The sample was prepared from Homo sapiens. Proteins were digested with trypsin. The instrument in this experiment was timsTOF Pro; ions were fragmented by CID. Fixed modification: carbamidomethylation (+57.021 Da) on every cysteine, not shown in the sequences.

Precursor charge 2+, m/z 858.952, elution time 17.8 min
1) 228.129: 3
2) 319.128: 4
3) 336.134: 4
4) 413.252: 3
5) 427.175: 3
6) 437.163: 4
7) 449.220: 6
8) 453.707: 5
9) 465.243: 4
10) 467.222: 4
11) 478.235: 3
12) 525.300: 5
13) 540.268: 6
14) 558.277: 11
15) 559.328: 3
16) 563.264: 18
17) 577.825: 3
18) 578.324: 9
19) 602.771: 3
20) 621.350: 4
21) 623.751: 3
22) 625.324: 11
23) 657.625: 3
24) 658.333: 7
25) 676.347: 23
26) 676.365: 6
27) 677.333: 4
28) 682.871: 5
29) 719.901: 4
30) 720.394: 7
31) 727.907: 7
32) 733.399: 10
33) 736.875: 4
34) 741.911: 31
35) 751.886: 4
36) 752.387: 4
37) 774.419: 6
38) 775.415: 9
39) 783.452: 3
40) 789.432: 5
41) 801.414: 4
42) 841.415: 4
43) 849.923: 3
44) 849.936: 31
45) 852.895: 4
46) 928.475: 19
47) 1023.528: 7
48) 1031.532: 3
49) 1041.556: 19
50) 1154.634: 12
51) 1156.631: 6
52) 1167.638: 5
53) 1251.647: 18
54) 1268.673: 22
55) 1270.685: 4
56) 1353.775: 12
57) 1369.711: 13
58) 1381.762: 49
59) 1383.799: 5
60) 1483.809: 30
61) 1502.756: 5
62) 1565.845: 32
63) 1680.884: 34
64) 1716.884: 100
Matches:
* TIDDLKNQILNLTTD (confident, 99%)
Theoretical neutral mass: 1715.8941 Da
Share of listed intensity explained: 69%
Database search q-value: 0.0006
Observed mass: 1715.889 Da
Stretches of unproven order: T1-I2, D3-L5, N7-Q8, T14-D15
Explained peaks:
y3+	336.134
b4-H2O+	427.175
y4+	449.220
b5-H2O+	540.268
b5+	558.277
y5+	563.264
b10++	577.825
y6-H2O+	658.333
y6+	676.347
b12-NH3++	682.871
b13-NH3++	733.399
b13++	741.911
y13++	751.886
y13++ 13C	752.387
y7+	789.432
parent-H2O++	849.936
b8+	928.475
b9-H2O+	1023.528
y9+	1031.532
b9+	1041.556
b10+	1154.634
b11-NH3+	1251.647
b11+	1268.673
a12+	1353.775
y12-H2O+	1369.711
b12+	1381.762
y13+	1502.756
b14-H2O+	1565.845
parent+	1716.884